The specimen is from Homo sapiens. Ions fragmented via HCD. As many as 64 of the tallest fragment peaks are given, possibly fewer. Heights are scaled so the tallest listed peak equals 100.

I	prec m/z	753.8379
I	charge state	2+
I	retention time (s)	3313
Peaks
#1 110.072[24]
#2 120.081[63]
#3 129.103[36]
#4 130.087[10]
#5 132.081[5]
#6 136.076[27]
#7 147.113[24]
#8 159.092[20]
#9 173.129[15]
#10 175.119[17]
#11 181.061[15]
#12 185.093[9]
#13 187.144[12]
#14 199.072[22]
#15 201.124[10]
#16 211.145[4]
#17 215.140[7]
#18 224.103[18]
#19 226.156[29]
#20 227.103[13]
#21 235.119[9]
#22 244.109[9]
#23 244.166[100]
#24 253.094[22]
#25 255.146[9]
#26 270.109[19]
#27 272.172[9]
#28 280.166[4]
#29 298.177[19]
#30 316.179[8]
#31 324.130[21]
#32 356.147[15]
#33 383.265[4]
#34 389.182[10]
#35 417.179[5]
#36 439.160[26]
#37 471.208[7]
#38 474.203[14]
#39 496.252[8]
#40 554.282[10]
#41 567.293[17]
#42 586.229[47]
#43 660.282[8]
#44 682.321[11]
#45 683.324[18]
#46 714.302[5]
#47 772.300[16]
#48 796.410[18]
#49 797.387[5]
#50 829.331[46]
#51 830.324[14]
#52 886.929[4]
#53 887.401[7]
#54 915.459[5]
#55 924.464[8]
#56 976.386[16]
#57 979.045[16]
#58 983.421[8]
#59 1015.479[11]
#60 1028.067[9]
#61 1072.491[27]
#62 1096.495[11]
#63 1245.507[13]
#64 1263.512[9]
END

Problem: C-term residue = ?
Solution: K, lysine.

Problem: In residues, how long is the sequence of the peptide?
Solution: Length: 13 residues.

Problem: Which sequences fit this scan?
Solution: ESAFGWFDAHDPK (99%)

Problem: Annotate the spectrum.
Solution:
Imm-H 110.072
Imm-F 120.081
y_1-H2O 129.103
y_1-NH3 130.087
y_1 147.113
Imm-W 159.092
b_2-H2O 199.072
y_2-H2O 226.156
y_2 244.166
b_3-H2O 270.109
internal DAH 324.130
b_4-H2O 417.179
internal DAHD 439.160
b_5-H2O 474.203
y_4 496.252
y_5 567.293
b_6-H2O 660.282
y_6 682.321
y_8 1015.479
y_9 1072.491
b_11-H2O 1245.507
b_11 1263.512

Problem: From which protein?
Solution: Histone-lysine N-methyltransferase 2B (KMT2B, Q9UMN6), residues 1502 to 1514.